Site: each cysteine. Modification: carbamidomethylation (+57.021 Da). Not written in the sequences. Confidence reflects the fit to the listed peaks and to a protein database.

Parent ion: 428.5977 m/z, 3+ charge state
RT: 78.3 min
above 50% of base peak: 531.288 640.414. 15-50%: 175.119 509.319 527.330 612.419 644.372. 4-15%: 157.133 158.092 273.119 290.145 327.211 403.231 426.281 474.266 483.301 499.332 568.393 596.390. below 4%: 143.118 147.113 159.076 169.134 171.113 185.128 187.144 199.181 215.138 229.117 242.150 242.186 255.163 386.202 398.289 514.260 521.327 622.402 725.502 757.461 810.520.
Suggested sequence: RAVVTLIGAIDR (very high)
Modified residues: none
Molecular formula: C56H102N18O16
Calculated mass: 1282.7721 Da
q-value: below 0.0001
Species: Cupriavidus metallidurans
Stretches of unproven order: R1-V3
Peak identities:
143.118,int. AV-28
157.133,int. AI-28
158.092,y1-17
171.113,int. AV
175.119,y1
185.128,int. AI
187.144,int. TL-28
215.138,int. TL
229.117,int. ID
242.150,int. IGA
255.163,b5-18^2
273.119,y2-17
290.145,y2
327.211,b3
386.202,y3-17
398.289,a4
403.231,y3
426.281,b4
474.266,y4
499.332,a5
509.319,b5-18
514.260,y5-17
527.330,b5
531.288,y5
612.419,a6
622.402,b6-18
640.414,b6
644.372,y6
757.461,y7
810.520,b8

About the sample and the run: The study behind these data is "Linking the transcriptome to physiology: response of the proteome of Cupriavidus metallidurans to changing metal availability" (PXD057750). The biological source of the sample is Cupriavidus metallidurans CH34. Sample conditions: medium: Tris-buffered mineral salt medium with sodium gluconate. Cleaved with trypsin. How were the spectra acquired? On Orbitrap Exploris 480, using HCD.